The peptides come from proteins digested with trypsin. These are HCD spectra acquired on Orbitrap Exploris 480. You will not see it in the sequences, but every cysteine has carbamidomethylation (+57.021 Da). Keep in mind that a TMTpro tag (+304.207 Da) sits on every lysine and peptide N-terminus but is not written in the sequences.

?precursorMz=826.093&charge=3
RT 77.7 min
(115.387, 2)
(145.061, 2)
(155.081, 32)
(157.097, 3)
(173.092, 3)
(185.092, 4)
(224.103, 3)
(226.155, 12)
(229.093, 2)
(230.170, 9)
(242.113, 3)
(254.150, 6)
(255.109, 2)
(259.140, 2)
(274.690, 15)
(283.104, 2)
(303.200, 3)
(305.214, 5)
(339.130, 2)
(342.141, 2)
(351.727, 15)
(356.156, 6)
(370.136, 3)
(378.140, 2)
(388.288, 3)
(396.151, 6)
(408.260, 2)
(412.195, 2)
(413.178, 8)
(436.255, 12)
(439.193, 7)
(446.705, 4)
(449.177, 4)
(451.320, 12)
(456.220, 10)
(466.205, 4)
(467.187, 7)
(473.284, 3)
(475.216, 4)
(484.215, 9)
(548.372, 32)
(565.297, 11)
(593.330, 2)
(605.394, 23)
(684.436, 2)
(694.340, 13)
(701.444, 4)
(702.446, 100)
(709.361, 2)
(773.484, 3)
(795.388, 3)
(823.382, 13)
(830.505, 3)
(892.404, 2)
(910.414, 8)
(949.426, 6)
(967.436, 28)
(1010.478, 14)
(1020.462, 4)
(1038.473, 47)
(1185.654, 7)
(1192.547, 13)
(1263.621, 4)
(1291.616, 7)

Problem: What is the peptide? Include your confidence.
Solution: MEEESGAPGVPSGNGAPGPK
Estimated confidence: very high

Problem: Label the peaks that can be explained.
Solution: 702.45 y4, 1038.47 b7, 155.08 int. PG, 548.37 y2, 967.44 b6, 605.39 y3, 274.69 y2++, 351.73 y4++, 1010.48 a7, 1192.55 b9, 694.34 b3, 823.38 b4, 436.26 b1, 451.32 y1, 565.30 b2, 484.22 int. PSGNGA, 910.41 b5, 413.18 int. PSGNG, 1291.62 b10, 1185.65 y10, 254.15 int. PGV, 356.16 int. PSGN, 949.43 b6-H2O, 305.21 cleaved tag, 185.09 int. PS, 1020.46 b7-H2O, 1263.62 a10, 224.10 int. PSG-H2O, 773.48 y5, 830.51 y6, 303.20 y3++, 157.10 int. GV, 242.11 int. PSG, 795.39 a4, 408.26 a1, 892.40 b5-H2O, 593.33 y10++, 684.44 y4-H2O, 145.06 int. SG, 229.09 int. GNG

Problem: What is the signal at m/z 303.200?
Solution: The peak at m/z 303.200 belongs to y3++, i.e. the last 3 residues (GPK), charge 2+.